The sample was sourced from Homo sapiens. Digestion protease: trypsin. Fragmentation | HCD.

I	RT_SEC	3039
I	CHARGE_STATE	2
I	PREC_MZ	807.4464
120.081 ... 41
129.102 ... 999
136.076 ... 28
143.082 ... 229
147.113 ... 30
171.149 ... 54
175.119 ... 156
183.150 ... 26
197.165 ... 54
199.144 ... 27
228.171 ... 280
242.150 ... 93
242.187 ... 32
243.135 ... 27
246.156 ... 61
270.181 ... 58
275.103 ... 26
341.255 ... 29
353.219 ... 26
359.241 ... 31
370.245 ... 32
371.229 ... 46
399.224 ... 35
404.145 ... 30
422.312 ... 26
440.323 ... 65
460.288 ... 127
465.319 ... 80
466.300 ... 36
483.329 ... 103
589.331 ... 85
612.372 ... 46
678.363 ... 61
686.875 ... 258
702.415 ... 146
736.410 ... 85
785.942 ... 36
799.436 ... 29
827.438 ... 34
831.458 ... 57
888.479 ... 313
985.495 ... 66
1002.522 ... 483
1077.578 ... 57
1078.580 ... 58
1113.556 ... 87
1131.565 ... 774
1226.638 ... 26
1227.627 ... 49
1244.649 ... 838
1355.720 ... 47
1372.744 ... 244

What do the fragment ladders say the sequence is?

The precursor sits at m/z 807.4464 with charge 2+, so the neutral mass is 1612.878 Da.

y-ion series, C-terminus onward, starting at 19.018 (water plus a proton):
y1 175.119: +156.101 = R
y2 246.156: +71.037 = A
y3 359.241: +113.085 = L/I
y4 460.288: +101.047 = T
y5 589.331: +129.043 = E
y6 702.415: +113.084 = L/I
y7 831.458: +129.043 = E
y8 888.479: +57.021 = G
y9 1002.522: +114.043 = N
y10 1131.565: +129.043 = E
y11 1244.649: +113.084 = L/I
y12 1372.744: +128.095 = K
From the last y ion up to MH+: 241.14 = tentatively L/I + Q, order unknown

For the b series, read from the N-terminus and start from a proton (1.007):
b(n) 143.082: +142.075 = a mass that would fit A + A
b(n) 242.150: +99.068 = V
b(n) 370.245: +128.095 = K
b(n) 483.329: +113.084 = L/I
b(n) 612.372: +129.043 = E

Partial sequence: {142.075}VKLENGELETLAR. L = Leu or Ile.

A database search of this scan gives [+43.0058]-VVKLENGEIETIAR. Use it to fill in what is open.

- [+43.0058]-V: calculated 142.074, observed 142.075
The whole peptide comes to 1612.878 Da, against 1612.878 measured.

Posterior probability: 99%
Fragment matches:
y1 175.119
y2 246.156
y3 359.241
y4 460.288
y5 589.331
y6 702.415
y7 831.458
y8 888.479
y9 1002.522
y10 1131.565
y11 1244.649
y12 1372.744
y12 2+ 686.875
y13 2+ 736.410
b1 143.082
b2 242.150
b3 370.245
b4 483.329
b5 612.372
y9-NH3 985.495
y10-H2O 1113.556
y11-H2O 1226.638
y11-NH3 1227.627
y12-NH3 1355.720
y12-NH3 2+ 678.363
b3-NH3 353.219
b4-H2O 465.319
b4-NH3 466.300
internal-VK 228.171
internal-KL 242.187
internal-LE 243.135
internal-VKL 341.255
internal-KLE 371.229